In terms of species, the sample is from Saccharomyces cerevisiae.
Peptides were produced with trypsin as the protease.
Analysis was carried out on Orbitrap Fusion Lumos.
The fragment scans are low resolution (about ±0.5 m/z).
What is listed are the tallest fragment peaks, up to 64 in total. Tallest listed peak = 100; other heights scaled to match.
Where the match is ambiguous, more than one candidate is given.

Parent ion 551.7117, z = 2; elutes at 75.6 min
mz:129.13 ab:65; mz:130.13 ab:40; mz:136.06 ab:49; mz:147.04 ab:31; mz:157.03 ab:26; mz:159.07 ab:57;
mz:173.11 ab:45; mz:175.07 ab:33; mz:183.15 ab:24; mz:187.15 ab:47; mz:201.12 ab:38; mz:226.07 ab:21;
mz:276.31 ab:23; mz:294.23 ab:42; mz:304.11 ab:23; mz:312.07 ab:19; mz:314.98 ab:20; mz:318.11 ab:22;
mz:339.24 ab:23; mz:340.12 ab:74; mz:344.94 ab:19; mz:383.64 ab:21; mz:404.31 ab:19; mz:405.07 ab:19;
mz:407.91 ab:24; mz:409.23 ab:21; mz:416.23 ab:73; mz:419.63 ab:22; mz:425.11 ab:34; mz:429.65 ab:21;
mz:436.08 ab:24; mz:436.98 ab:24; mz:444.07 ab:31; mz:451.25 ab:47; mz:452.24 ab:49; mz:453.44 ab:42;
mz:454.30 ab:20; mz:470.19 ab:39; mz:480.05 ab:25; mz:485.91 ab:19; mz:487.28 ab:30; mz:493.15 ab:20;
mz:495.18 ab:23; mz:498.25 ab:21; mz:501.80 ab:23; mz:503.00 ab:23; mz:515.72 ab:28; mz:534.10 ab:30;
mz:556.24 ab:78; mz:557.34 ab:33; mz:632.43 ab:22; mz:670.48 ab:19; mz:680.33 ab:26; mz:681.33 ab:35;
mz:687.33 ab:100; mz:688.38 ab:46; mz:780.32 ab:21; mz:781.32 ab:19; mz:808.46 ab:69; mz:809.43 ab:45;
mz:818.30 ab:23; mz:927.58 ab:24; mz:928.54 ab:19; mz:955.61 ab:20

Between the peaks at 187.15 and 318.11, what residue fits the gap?
Spacing 130.96 -> methionine (M), residue mass 131.04.

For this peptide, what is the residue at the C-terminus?
It is arginine (R).

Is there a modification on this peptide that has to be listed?
Yes. The peptide carries the following: phosphorylation on S5.

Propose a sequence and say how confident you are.
#1 DAMMS[Phospho]APGSR 98%

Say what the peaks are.
a2: 159.07
y1: 175.07
b2: 187.15
b3: 318.11
y4: 416.23
y5: 487.28
precursor-H3PO4²⁺: 503.00
y6-H3PO4: 556.24
y6-H3PO4 M+1: 557.34
y7-H3PO4 or b6: 687.33
y8-H3PO4: 818.30

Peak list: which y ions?
y1, y4 and y5.